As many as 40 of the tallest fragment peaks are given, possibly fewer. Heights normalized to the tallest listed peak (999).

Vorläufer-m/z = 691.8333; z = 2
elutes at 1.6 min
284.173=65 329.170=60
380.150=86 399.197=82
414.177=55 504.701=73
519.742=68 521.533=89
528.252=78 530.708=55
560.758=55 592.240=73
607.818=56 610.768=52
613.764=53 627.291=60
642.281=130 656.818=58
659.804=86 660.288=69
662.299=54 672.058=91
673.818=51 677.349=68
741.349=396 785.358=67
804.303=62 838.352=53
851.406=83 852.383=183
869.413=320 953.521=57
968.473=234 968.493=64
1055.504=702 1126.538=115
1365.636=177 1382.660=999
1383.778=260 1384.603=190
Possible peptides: {"ANAASVQVNEDHK": "high"}
Modified residues: none; Formula: C56H91N19O22; Monoisotopic mass: 1381.6586 Da; Explained intensity: 60%; Source protein: Zona pellucida sperm-binding protein 3 (LOC109058976, A0A9Q9Z897); Position in protein: 376-388; Order taken from the database: A1-A3, N9-E10, H12-K13
Fragment assignments:
284.173=65 [y2] 329.170=60 [?]
380.150=86 [?] 399.197=82 [y3]
414.177=55 [?] 504.701=73 [?]
519.742=68 [y9-NH3 2+] 521.533=89 [?]
528.252=78 [?] 530.708=55 [?]
560.758=55 [?] 592.240=73 [?]
607.818=56 [?] 610.768=52 [?]
613.764=53 [?] 627.291=60 [?]
642.281=130 [y5] 656.818=58 [?]
659.804=86 [?] 660.288=69 [?]
662.299=54 [?] 672.058=91 [?]
673.818=51 [?] 677.349=68 [?]
741.349=396 [y6] 785.358=67 [?]
804.303=62 [?] 838.352=53 [?]
851.406=83 [y7-H2O] 852.383=183 [y7-NH3]
869.413=320 [y7] 953.521=57 [?]
968.473=234 [y8] 968.493=64 [?]
1055.504=702 [y9] 1126.538=115 [y10]
1365.636=177 [?] 1382.660=999 [p]
1383.778=260 [?] 1384.603=190 [?]

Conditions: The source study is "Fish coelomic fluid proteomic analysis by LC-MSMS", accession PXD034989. The digest was prepared with trypsin. Data were collected on timsTOF Pro.